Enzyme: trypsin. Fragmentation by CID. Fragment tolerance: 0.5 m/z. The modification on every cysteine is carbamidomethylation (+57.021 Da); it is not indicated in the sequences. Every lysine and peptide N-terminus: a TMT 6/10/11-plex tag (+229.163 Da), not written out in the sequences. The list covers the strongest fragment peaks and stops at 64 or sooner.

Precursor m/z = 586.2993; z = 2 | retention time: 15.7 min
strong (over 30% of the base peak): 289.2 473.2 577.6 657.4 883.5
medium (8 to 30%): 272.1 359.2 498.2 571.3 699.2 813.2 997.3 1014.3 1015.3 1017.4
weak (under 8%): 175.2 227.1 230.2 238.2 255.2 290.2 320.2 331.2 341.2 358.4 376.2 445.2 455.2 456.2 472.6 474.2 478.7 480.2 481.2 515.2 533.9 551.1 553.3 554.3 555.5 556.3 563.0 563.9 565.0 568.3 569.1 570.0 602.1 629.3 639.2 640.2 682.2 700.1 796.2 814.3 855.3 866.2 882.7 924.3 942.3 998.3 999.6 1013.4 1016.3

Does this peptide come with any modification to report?
No, nothing to report.

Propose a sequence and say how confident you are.
1. ENPSPENR (almost certain)

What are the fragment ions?
| m/z | ion |
|---|---|
| 175.2 | y1 |
| 272.1 | y2-NH3 |
| 289.2 | y2 |
| 331.2 | a1 |
| 359.2 | b1 |
| 445.2 | a2 |
| 455.2 | b2-H2O |
| 473.2 | b2 |
| 474.2 | b2 iso1 |
| 498.2 | y4-NH3 |
| 515.2 | y4 |
| 577.6 | precursor-H2O++ |
| 629.3 | a4 |
| 639.2 | b4-H2O |
| 640.2 | b4-H2O iso1 |
| 657.4 | b4 |
| 699.2 | y6 |
| 700.1 | y6 iso1 |
| 813.2 | y7 |
| 814.3 | y7 iso1 |
| 855.3 | a6 |
| 883.5 | b6 |
| 997.3 | b7 |
| 998.3 | b7 iso1 |